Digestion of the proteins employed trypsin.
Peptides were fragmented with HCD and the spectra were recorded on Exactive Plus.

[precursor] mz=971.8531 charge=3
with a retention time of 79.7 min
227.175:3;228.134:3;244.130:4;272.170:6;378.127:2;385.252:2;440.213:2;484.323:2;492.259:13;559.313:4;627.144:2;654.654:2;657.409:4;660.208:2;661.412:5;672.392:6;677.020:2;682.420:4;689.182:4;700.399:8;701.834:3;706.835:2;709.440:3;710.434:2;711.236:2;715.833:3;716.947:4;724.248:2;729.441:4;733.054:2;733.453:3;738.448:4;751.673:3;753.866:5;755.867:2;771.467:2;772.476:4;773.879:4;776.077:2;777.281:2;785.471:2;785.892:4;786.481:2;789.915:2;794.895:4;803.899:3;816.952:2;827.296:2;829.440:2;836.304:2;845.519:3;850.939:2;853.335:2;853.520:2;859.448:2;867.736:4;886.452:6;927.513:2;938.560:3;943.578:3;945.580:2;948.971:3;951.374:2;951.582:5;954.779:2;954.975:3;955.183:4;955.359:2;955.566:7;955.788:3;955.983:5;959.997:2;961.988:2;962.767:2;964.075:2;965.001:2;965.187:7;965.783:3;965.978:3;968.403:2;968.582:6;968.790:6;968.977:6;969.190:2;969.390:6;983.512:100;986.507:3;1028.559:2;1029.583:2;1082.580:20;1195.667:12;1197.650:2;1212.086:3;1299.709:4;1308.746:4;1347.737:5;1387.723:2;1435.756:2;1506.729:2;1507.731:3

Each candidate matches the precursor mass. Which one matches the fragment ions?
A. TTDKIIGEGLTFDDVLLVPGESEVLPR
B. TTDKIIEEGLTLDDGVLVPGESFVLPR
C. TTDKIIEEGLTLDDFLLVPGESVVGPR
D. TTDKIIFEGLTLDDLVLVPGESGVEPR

Answer: A
b and y ions matched in the spectrum: 16 for A, 6 for B, 3 for C and 4 for D.

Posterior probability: 0.99
Ions assigned: y9 = 983.512, y10 = 1082.580, y9++ = 492.259, y11 = 1195.667, y6 = 700.399, y8 = 886.452, b6 = 672.392, y2 = 272.170, b14++ = 753.866, b15-NH3++ = 794.895, y12 = 1308.746, b5 = 559.313, int DK = 244.130, int II = 227.175, y4 = 484.323, b16-H2O++ = 850.939, y3 = 385.252, b14 = 1506.729, b10 = 1028.559, int FDD = 378.127, y7 = 829.440